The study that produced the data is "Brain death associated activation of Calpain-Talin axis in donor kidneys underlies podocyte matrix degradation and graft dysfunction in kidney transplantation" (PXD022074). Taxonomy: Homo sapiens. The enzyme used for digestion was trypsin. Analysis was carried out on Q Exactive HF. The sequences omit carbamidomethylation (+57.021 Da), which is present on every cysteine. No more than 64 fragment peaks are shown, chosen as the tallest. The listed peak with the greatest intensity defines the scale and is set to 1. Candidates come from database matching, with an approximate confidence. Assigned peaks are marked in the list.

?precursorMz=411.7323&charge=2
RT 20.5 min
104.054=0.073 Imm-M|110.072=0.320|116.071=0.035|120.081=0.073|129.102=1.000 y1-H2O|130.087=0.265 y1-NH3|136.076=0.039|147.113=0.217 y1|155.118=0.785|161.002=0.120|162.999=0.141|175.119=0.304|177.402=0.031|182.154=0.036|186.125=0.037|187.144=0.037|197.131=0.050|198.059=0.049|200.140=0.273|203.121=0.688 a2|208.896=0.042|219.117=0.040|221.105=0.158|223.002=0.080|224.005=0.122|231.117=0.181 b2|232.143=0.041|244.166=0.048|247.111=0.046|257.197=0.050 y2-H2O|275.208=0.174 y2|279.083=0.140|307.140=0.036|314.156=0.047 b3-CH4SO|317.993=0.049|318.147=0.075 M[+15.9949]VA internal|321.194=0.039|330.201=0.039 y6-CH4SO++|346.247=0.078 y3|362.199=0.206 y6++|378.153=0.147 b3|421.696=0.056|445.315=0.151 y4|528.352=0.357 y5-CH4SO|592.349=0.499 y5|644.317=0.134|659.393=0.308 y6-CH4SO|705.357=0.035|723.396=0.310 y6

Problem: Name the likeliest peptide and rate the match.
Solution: VMM[+15.9949]VAKK
P(correct): 99%

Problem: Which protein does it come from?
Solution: Protein disulfide-isomerase A3 (PDIA3, P30101), residues 283 to 289.

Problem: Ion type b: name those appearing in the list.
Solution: b2 and b3.

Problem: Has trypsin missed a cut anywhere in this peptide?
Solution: Uncut after K6; total 1.

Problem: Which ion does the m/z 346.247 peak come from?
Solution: m/z 346.247 is assigned as y3, that is, the last 3 residues (AKK), charge 1+.